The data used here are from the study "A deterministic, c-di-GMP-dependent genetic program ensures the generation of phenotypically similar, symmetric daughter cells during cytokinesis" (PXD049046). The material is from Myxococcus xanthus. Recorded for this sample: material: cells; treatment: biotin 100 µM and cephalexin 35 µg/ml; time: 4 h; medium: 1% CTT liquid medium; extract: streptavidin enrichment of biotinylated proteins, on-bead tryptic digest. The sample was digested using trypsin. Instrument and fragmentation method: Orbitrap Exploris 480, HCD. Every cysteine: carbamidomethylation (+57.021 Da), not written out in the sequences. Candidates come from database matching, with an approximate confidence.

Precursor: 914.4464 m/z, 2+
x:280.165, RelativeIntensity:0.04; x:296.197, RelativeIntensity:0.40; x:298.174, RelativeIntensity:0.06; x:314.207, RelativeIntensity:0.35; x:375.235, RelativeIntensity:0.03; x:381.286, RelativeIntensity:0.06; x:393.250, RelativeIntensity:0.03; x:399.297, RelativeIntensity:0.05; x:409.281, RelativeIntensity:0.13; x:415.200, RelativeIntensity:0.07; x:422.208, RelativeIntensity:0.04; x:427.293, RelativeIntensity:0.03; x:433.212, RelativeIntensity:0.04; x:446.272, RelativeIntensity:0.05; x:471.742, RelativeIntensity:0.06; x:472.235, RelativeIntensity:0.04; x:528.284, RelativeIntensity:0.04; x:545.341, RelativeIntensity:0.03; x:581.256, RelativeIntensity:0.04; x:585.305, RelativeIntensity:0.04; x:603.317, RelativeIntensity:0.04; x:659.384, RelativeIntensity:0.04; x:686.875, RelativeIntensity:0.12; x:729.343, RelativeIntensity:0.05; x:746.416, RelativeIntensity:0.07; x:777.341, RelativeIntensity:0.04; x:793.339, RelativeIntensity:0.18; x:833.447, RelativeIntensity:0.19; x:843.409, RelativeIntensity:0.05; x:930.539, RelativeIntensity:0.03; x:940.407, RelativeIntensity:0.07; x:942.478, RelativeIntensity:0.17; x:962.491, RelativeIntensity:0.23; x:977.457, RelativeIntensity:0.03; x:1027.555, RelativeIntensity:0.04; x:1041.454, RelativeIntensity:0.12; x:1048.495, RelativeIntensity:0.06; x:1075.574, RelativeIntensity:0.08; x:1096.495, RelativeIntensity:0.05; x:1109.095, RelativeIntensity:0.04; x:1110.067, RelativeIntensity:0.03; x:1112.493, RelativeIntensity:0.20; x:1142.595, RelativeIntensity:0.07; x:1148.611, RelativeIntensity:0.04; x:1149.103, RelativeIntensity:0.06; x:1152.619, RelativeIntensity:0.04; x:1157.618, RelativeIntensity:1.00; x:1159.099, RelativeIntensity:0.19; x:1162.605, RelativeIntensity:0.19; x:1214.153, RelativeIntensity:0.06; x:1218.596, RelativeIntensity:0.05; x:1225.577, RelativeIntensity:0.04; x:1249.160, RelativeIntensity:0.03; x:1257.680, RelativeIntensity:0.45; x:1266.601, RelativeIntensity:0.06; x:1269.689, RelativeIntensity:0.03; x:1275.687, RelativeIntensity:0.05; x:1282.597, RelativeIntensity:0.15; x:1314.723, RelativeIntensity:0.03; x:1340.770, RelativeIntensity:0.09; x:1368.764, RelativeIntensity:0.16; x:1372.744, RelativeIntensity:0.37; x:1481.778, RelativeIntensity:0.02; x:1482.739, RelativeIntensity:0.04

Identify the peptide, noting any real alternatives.
ITMSLGIATFPDSAM(ox)EK
Assignment confidence: firm, 99%

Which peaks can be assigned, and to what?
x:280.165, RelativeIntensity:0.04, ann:?; x:296.197, RelativeIntensity:0.40, ann:?; x:298.174, RelativeIntensity:0.06, ann:?; x:314.207, RelativeIntensity:0.35, ann:?; x:375.235, RelativeIntensity:0.03, ann:?; x:381.286, RelativeIntensity:0.06, ann:?; x:393.250, RelativeIntensity:0.03, ann:?; x:399.297, RelativeIntensity:0.05, ann:?; x:409.281, RelativeIntensity:0.13, ann:?; x:415.200, RelativeIntensity:0.07, ann:b4-H2O; x:422.208, RelativeIntensity:0.04, ann:?; x:427.293, RelativeIntensity:0.03, ann:?; x:433.212, RelativeIntensity:0.04, ann:b4; x:446.272, RelativeIntensity:0.05, ann:?; x:471.742, RelativeIntensity:0.06, ann:?; x:472.235, RelativeIntensity:0.04, ann:?; x:528.284, RelativeIntensity:0.04, ann:b5-H2O; x:545.341, RelativeIntensity:0.03, ann:?; x:581.256, RelativeIntensity:0.04, ann:y5; x:585.305, RelativeIntensity:0.04, ann:b6-H2O; x:603.317, RelativeIntensity:0.04, ann:b6; x:659.384, RelativeIntensity:0.04, ann:?; x:686.875, RelativeIntensity:0.12, ann:?; x:729.343, RelativeIntensity:0.05, ann:y7-CH4SO; x:746.416, RelativeIntensity:0.07, ann:?; x:777.341, RelativeIntensity:0.04, ann:?; x:793.339, RelativeIntensity:0.18, ann:y7; x:833.447, RelativeIntensity:0.19, ann:?; x:843.409, RelativeIntensity:0.05, ann:?; x:930.539, RelativeIntensity:0.03, ann:?; x:940.407, RelativeIntensity:0.07, ann:y8; x:942.478, RelativeIntensity:0.17, ann:?; x:962.491, RelativeIntensity:0.23, ann:?; x:977.457, RelativeIntensity:0.03, ann:y9-CH4SO; x:1027.555, RelativeIntensity:0.04, ann:?; x:1041.454, RelativeIntensity:0.12, ann:y9; x:1048.495, RelativeIntensity:0.06, ann:y10-CH4SO; x:1075.574, RelativeIntensity:0.08, ann:?; x:1096.495, RelativeIntensity:0.05, ann:?; x:1109.095, RelativeIntensity:0.04, ann:?; x:1110.067, RelativeIntensity:0.03, ann:?; x:1112.493, RelativeIntensity:0.20, ann:y10; x:1142.595, RelativeIntensity:0.07, ann:?; x:1148.611, RelativeIntensity:0.04, ann:?; x:1149.103, RelativeIntensity:0.06, ann:?; x:1152.619, RelativeIntensity:0.04, ann:?; x:1157.618, RelativeIntensity:1.00, ann:?; x:1159.099, RelativeIntensity:0.19, ann:?; x:1162.605, RelativeIntensity:0.19, ann:?; x:1214.153, RelativeIntensity:0.06, ann:?; x:1218.596, RelativeIntensity:0.05, ann:y12-CH4SO; x:1225.577, RelativeIntensity:0.04, ann:y11; x:1249.160, RelativeIntensity:0.03, ann:?; x:1257.680, RelativeIntensity:0.45, ann:?; x:1266.601, RelativeIntensity:0.06, ann:?; x:1269.689, RelativeIntensity:0.03, ann:?; x:1275.687, RelativeIntensity:0.05, ann:?; x:1282.597, RelativeIntensity:0.15, ann:y12; x:1314.723, RelativeIntensity:0.03, ann:?; x:1340.770, RelativeIntensity:0.09, ann:?; x:1368.764, RelativeIntensity:0.16, ann:?; x:1372.744, RelativeIntensity:0.37, ann:?; x:1481.778, RelativeIntensity:0.02, ann:?; x:1482.739, RelativeIntensity:0.04, ann:?
Further peaks fit a co-eluting peptide: LISLPYSRPQNVPLSIESSNVASLR, charge 3, m/z 914.17; its peaks: 314.207 (b3), 375.235 (y3), 427.293 (b4), 446.272 (y4), 545.341 (y5), 659.384 (y6), 746.416 (y7), 833.447 (y8), 930.539 (b8), 962.491 (y9), 1075.574 (y10), 1162.605 (y11), 1269.689 (b11), 1275.687 (y12), 1368.764 (b12), 1372.744 (y13)